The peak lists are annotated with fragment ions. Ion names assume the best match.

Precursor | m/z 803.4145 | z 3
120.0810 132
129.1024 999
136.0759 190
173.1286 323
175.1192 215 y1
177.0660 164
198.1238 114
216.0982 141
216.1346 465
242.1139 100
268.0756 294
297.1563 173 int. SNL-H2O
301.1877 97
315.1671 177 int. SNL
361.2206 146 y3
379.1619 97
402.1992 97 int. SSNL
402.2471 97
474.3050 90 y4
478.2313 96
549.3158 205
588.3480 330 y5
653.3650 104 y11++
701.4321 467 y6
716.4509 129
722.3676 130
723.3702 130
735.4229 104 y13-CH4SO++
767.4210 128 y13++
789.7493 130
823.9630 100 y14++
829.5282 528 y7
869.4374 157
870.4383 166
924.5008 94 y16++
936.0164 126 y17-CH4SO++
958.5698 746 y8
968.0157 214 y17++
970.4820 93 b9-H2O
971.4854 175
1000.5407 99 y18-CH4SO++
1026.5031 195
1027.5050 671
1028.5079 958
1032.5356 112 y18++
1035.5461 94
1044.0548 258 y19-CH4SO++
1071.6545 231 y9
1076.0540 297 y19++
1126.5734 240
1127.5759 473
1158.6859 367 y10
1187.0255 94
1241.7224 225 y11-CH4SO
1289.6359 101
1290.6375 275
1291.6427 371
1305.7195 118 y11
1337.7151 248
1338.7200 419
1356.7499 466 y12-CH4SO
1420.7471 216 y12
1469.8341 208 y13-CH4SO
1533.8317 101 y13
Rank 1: [Acetyl]-SKSESSNLLDM[Oxidation]SIEKLNLSVR
Match probability: 0.99
Alternative assignments: -
Modifications: acetylation on the N-terminus and oxidation on M11 | Chemical formula: C100H174N28O38S | Calculated mass: 2407.2265 Da | Bonds covered: 17 of 20 | Neutral mass: 2407.222 Da

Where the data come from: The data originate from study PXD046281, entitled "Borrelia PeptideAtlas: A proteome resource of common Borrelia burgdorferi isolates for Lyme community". Sample organism: Borreliella burgdorferi. Experimental condition: run type: fraction series; strain: B31-5A4; extract: total proteome, high pH reversed-phase fractionation; fraction: fraction 9.